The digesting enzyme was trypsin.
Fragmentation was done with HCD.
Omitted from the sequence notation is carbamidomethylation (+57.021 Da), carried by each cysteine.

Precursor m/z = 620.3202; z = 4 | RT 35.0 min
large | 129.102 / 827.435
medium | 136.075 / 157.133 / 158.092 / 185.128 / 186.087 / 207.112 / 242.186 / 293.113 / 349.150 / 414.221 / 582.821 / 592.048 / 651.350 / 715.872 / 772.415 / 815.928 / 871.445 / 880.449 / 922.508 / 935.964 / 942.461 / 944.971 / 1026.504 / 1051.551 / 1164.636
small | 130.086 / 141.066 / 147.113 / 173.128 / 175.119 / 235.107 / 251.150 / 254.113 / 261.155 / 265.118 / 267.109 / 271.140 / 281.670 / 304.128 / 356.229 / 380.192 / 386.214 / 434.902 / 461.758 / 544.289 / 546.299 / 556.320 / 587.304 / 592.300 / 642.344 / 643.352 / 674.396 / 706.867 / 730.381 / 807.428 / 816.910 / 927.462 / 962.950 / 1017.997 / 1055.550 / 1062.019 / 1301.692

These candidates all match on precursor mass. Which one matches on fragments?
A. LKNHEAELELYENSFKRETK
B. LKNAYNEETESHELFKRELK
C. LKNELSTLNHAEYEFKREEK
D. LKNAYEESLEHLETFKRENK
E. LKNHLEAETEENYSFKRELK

Select D (LKNAYEESLEHLETFKRENK). Ion matches (b and y): 5 for A, 7 for B, 4 for C, 22 for D and 4 for E.

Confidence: near certain, 99%
Peak labels: {"y(1)-H2O": 129.102, "y(1)-NH3": 130.086, "immonium Y": 136.075, "y(1)": 147.113, "internal-NA-CO": 158.092, "internal-NA": 186.087, "internal-AY-CO": 207.112, "internal-AY": 235.107, "b(2)": 242.186, "internal-HL": 251.150, "y(2)": 261.155, "internal-YE-CO": 265.118, "internal-EH": 267.109, "internal-YE": 293.113, "internal-NAY": 349.150, "b(3)": 356.229, "internal-LEH": 380.192, "y(7) 2+": 461.758, "y(13) 3+": 544.289, "y(4)": 546.299, "y(9) 2+": 582.821, "y(14) 3+": 587.304, "y(19) 4+": 592.048, "y(19) 4+ iso1": 592.300, "y(10)-H2O 2+": 642.344, "y(10) 2+": 651.350, "y(5)": 674.396, "y(11)-H2O 2+": 706.867, "y(11) 2+": 715.872, "y(12) 2+": 772.415, "y(13) 2+": 815.928, "y(14)-H2O 2+": 871.445, "y(14) 2+": 880.449, "y(7)": 922.508, "y(15)-H2O 2+": 935.964, "y(15) 2+": 944.971, "y(16)-NH3 2+": 1017.997, "y(16) 2+": 1026.504, "y(8)": 1051.551, "y(17) 2+": 1062.019, "y(9)": 1164.636, "y(10)": 1301.692}